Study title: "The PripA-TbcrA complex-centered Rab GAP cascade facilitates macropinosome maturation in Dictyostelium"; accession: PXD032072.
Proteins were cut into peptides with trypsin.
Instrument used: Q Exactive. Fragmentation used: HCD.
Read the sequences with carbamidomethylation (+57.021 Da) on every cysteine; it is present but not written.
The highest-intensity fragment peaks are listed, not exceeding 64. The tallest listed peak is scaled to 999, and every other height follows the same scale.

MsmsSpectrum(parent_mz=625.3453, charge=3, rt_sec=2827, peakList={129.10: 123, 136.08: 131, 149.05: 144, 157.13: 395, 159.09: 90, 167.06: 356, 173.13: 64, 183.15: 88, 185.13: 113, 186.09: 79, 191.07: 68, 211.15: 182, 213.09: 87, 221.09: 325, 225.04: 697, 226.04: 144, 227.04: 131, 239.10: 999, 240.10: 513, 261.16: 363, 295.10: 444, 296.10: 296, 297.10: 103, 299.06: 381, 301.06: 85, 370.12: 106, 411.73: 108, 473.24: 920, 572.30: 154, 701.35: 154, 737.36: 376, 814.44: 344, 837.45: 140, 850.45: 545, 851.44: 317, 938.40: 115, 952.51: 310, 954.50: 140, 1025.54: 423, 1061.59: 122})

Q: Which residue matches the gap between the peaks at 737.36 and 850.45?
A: Subtraction gives 113.09, which matches the residue mass of leucine or isoleucine (L/I) (113.08).

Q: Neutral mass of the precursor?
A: 1873.014 Da. Working: subtract the proton mass 1.00728 from the m/z, then multiply by 3.

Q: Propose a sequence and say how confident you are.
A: ALATEHNIPLIEVPDNK
Match probability: 99%

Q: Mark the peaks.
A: y(1)-18 = 129.10, a(2) = 157.13, b(2) = 185.13, y(2) = 261.16, y(4) = 473.24, y(5) = 572.30, y(6) = 701.35, b(7) = 737.36, y(7) = 814.44, b(8) = 850.45